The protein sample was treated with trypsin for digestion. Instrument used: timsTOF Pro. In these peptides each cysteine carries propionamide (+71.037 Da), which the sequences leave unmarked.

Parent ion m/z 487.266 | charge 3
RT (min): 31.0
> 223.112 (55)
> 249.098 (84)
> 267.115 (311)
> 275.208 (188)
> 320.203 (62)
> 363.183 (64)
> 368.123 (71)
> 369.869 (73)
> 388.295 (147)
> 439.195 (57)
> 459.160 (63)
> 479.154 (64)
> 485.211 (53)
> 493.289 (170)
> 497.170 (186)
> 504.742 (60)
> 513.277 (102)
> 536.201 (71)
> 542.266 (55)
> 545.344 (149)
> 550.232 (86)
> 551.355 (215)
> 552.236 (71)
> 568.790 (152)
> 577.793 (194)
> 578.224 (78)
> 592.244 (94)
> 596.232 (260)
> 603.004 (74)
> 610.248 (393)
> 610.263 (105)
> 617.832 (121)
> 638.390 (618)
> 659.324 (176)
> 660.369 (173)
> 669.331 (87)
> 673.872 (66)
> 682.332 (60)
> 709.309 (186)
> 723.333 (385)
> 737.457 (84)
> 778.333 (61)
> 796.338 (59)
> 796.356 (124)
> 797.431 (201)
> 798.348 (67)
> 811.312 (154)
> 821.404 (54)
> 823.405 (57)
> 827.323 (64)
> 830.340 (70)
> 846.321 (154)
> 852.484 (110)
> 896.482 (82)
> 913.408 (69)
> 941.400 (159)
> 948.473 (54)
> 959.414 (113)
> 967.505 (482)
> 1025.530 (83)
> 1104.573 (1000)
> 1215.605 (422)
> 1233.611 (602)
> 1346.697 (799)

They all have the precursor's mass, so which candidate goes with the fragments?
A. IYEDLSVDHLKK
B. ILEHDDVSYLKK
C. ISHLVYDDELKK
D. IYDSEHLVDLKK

B, sequence ILEHDDVSYLKK. Matched fragment ions of the b and y series: 3 for A, 11 for B, 3 for C and 3 for D.

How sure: 99%
Matched peaks:
275.208	y2+
388.295	y3+
551.355	y4+
638.390	y5+
737.457	y6+
852.484	y7+
967.505	y8+
1104.573	y9+
1233.611	y10+
1346.697	y11+
723.333	b6+
1215.605	y10-H2O+
368.123	internal HDD